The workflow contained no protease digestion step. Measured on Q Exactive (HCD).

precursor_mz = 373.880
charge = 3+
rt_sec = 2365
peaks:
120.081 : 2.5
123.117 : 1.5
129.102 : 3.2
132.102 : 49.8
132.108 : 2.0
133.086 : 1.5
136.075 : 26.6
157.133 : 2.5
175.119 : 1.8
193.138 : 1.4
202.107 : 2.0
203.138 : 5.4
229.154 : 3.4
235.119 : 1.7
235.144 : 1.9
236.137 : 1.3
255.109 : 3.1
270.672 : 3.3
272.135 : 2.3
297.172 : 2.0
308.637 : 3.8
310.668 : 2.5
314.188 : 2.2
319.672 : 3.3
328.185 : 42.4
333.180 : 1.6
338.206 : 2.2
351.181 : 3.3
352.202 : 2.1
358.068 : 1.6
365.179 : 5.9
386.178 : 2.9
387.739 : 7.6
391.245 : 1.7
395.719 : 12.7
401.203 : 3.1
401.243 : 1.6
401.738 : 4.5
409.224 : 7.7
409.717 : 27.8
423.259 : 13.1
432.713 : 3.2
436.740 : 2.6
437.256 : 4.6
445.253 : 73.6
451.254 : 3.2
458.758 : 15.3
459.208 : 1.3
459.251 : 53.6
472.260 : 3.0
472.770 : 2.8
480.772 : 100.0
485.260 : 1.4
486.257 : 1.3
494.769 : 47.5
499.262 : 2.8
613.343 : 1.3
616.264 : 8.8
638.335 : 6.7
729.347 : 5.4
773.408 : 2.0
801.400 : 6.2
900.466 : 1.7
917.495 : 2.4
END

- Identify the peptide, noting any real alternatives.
  DRNIRYVAL (high)

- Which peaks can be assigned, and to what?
  132.102 (y1); 136.075 (Y immonium); 203.138 (y2); 255.109 (b2-NH3); 272.135 (b2); 319.672 (b5-NH3^2+); 328.185 (b5^2+); 386.178 (b3); 401.203 (b6-NH3^2+); 409.717 (b6^2+); 459.251 (b7^2+); 486.257 (b8-NH3^2+); 494.769 (b8^2+); 499.262 (b4); 638.335 (b5-NH3); 801.400 (b6-NH3); 900.466 (b7-NH3); 917.495 (b7)

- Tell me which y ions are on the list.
  y1 and y2.

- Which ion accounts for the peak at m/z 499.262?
  m/z 499.262 is labelled b4, which refers to the first 4 residues (DRNI), charge 1+.